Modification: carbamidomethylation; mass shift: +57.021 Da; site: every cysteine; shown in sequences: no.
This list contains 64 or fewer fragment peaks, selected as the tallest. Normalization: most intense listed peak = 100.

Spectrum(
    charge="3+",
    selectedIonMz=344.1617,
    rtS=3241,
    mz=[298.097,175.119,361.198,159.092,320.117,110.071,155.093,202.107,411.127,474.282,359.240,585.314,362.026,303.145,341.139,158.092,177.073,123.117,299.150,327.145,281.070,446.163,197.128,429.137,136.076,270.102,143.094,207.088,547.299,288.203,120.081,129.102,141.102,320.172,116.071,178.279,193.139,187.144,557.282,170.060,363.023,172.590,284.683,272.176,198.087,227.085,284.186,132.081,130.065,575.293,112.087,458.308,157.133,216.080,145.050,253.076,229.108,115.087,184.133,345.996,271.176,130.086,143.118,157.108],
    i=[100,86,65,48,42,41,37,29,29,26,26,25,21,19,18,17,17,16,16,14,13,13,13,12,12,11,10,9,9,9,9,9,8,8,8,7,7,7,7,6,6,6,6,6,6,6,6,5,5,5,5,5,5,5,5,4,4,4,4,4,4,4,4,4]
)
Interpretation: HCMQLWR
Assignment confidence: 99%
Elemental formula: C44H67N15O10S2; Calculated monoisotopic mass: 1029.4637 Da; Mass error: -0.4 ppm; Share of listed intensity explained: 48%; Cleavages seen: 5 of 6; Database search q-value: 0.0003; Protein match: UDP-N-acetylglucosamine--peptide N-acetylglucosaminyltransferase 110 kDa subunit (Ogt, Q8CGY8); Species: Mus musculus; Measured neutral mass: 1029.463 Da
Annotation: 110.071 -> immonium H, 112.087 -> immonium R-NH3, 157.108 -> y1-H2O, 158.092 -> y1-NH3, 159.092 -> immonium W, 172.590 -> y2-NH3++, 175.119 -> y1, 270.102 -> a2, 298.097 -> b2, 361.198 -> y2, 411.127 -> b3-H2O, 429.137 -> b3, 474.282 -> y3, 585.314 -> y4-NH3

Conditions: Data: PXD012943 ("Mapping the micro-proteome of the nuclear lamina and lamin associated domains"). The biological source of the sample is Mus musculus. Proximity labelling (BioID with BioSITe peptide enrichment) in mouse fibroblasts maps proteins at the nuclear lamina and lamin-associated domains (LADs). Cells expressing BirA-m6A-tracer with DD-Dam-LMNB1 were grown with or without shield-1 ligand, and compared with LAP2β-BioID and BirA-m6A-tracer-only controls. The proteins had been digested by trypsin. Which instrument and fragmentation? LTQ Orbitrap and HCD.